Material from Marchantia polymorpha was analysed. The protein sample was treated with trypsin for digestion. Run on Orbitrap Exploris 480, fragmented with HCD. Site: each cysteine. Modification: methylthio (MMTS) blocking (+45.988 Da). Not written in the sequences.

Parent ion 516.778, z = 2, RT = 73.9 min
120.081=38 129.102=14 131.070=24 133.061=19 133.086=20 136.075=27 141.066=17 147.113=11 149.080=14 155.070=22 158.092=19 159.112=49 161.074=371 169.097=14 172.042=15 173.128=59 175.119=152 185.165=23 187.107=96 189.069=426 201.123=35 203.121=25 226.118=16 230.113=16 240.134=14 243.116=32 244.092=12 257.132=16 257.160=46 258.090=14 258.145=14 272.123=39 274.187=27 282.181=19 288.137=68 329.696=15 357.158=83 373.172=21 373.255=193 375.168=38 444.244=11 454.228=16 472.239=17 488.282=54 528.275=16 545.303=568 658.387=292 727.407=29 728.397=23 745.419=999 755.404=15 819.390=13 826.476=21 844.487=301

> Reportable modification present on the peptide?
No, none to report.

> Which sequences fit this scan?
- GMVSIGDVVR (0.99)

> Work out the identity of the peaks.
y1 at 175.119 | y2 at 274.187 | y3 at 373.255 | y4 at 488.282 | y5 at 545.303 | y6 at 658.387 | y6++ at 329.696 | y7 at 745.419 | y8 at 844.487 | b2 at 189.069 | b3 at 288.137 | b4 at 375.168 | y1-NH3 at 158.092 | y2-NH3 at 257.160 | y5-NH3 at 528.275 | y7-H2O at 727.407 | y7-NH3 at 728.397 | y8-H2O at 826.476 | b4-H2O at 357.158 | a2 at 161.074 | internal-VS-CO at 159.112 | internal-VS-H2O at 169.097 | internal-SI-CO at 173.128 | internal-VS at 187.107 | internal-SI at 201.123 | internal-SIG-H2O at 240.134 | internal-SIG at 258.145 | internal-GDV at 272.123 | internal-SIGD at 373.172

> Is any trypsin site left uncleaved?
No missed sites.

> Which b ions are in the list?
b2, b3 and b4.

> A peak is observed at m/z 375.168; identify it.
The ion b4 accounts for m/z 375.168: the first 4 residues (GMVS), charge 1+.